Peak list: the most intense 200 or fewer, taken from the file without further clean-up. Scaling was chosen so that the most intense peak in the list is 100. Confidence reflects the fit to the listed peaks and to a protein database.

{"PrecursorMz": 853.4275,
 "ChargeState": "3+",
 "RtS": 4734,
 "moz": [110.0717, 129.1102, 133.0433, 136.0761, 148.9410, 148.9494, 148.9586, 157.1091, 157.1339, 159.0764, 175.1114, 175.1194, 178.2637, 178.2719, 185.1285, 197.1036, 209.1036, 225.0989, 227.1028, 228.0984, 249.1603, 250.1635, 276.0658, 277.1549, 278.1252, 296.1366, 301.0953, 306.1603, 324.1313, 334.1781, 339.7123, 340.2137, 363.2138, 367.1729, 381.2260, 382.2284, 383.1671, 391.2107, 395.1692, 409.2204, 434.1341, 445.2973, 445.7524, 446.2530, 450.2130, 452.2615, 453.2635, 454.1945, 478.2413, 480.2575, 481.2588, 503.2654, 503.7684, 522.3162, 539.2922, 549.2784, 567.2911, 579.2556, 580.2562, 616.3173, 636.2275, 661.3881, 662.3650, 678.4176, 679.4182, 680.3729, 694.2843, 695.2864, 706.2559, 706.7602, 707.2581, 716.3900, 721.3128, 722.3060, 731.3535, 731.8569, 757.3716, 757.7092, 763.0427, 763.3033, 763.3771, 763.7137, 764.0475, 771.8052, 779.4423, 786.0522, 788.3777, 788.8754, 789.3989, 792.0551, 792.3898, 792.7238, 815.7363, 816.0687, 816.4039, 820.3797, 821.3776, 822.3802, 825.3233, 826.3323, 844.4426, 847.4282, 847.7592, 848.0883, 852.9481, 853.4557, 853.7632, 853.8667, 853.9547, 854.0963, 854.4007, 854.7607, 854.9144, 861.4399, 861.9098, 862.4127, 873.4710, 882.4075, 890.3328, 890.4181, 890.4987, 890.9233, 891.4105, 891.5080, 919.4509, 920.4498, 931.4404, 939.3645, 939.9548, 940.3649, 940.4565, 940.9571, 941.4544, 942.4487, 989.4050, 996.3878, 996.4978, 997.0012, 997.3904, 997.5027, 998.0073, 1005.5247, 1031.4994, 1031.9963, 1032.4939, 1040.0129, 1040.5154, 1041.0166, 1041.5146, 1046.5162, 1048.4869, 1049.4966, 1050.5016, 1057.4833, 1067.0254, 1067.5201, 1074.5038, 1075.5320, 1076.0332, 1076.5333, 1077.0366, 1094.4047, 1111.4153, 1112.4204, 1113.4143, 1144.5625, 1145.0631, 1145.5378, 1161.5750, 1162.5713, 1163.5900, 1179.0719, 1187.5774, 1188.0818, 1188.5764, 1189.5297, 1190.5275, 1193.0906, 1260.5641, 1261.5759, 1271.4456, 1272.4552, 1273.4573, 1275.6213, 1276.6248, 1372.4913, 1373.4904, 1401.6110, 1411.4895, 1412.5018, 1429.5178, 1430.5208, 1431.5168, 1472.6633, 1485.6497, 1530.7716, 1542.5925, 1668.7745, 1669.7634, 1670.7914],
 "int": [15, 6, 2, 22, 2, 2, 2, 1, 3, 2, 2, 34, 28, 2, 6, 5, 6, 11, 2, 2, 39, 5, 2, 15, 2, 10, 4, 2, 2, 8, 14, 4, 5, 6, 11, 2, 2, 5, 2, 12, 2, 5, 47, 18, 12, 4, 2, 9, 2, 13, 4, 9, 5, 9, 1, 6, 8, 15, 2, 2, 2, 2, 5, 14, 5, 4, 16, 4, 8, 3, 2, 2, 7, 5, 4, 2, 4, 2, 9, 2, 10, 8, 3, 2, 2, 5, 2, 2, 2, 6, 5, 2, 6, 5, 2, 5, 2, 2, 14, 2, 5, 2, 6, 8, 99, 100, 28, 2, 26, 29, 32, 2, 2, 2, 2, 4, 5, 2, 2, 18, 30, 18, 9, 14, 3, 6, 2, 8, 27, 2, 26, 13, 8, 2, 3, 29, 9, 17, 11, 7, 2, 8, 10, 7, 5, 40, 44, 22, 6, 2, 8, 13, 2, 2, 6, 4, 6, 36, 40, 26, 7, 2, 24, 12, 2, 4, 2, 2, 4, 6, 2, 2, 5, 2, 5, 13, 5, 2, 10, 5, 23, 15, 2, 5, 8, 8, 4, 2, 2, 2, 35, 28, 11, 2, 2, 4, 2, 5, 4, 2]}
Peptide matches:
1. IASHASIVGFNHGFDDPDRPIHR | 0.99
Modified residues: none
Chemical formula: C113H168N36O33
Calculated monoisotopic mass: 2557.2575 Da
Matched intensity: 47%
Bonds covered: 16 of 22
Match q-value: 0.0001
Protein match: Hypothetical conserved protein (RHE_PF00386, Q2JYR0)
Residues: 113-135
Precursor neutral mass: 2557.261 Da
Order taken from the database: H12-D15, P17-D18, P20-H22
What each peak is: 175.1194 (y1); 522.3162 (y4); 678.4176 (y5); 339.7123 (y5^2+); 890.4987 (y7); 445.7524 (y7^2+); 1005.5247 (y8); 503.2654 (y8^2+); 731.3535 (y12^2+); 788.3777 (y13^2+); 861.9098 (y14^2+); 890.4181 (y15^2+); 939.9548 (y16^2+); 996.4978 (y17^2+); 1040.0129 (y18^2+); 1075.5320 (y19^2+); 763.0427 (y20^3+); 1187.5774 (y21^2+); 792.0551 (y21^3+); 815.7363 (y22^3+); 185.1285 (b2); 409.2204 (b4); 480.2575 (b5); 567.2911 (b6); 680.3729 (b7); 779.4423 (b8); 1668.7745 (b16); 157.1091 (y1-H2O); 661.3881 (y5-NH3); 873.4710 (y7-NH3); 931.4404 (y16-NH3^2+); 1031.4994 (y18-NH3^2+); 1067.0254 (y19-NH3^2+); 1179.0719 (y21-NH3^2+); 391.2107 (b4-H2O); 549.2784 (b6-H2O); 662.3650 (b7-H2O); 157.1339 (a2); 381.2260 (a4); 452.2615 (a5); 539.2922 (a6); 847.4282 (prec-H2O^3+); 847.7592 (prec-NH3^3+); 159.0764 (internal-AS); 197.1036 (internal-SH-CO); 209.1036 (internal-HA); 225.0989 (internal-SH); 278.1252 (internal-ASH-H2O); 296.1366 (internal-ASH); 367.1729 (internal-ASHA); 383.1671 (internal-SHAS); 716.3900 (internal-PDRPIH); 110.0717 (imm. H); 340.2137 (y5^2+ isotope); 382.2284 (a4 isotope); 446.2530 (y7^2+ isotope); 453.2635 (a5 isotope); 481.2588 (b5 isotope); 503.7684 (y8^2+ isotope); 679.4182 (y5 isotope); 731.8569 (y12^2+ isotope); 763.3771 (y20^3+ isotope); 763.7137 (y20^3+ 2nd isotope); 764.0475 (y20^3+ 3rd isotope); 788.8754 (y13^2+ isotope); 792.3898 (y21^3+ isotope); 792.7238 (y21^3+ 2nd isotope); 816.0687 (y22^3+ isotope); 816.4039 (y22^3+ 2nd isotope); 848.0883 (prec-NH3^3+ isotope); 890.9233 (y15^2+ isotope); 891.5080 (y7 isotope); 940.4565 (y16^2+ isotope); 940.9571 (y16^2+ 2nd isotope); 941.4544 (y16^2+ 3rd isotope); 997.0012 (y17^2+ isotope); 997.5027 (y17^2+ 2nd isotope); 998.0073 (y17^2+ 3rd isotope); 1031.9963 (y18-NH3^2+ isotope); 1032.4939 (y18-NH3^2+ 2nd isotope); 1040.5154 (y18^2+ isotope); 1041.0166 (y18^2+ 2nd isotope); 1041.5146 (y18^2+ 3rd isotope); 1067.5201 (y19-NH3^2+ isotope); 1076.0332 (y19^2+ isotope); 1076.5333 (y19^2+ 2nd isotope); 1077.0366 (y19^2+ 3rd isotope); 1188.0818 (y21^2+ isotope); 1188.5764 (y21^2+ 2nd isotope)

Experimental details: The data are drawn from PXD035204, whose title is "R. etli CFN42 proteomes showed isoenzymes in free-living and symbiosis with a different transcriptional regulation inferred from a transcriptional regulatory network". Sample organism: Rhizobium etli CFN 42. Conditions of this sample: strain: CFN42; material: free-living cells; setting: free-living culture; time: 6 h growth; medium: minimal medium with ammonium chloride and succinate. Cleavage enzyme: trypsin. These are HCD spectra acquired on LTQ.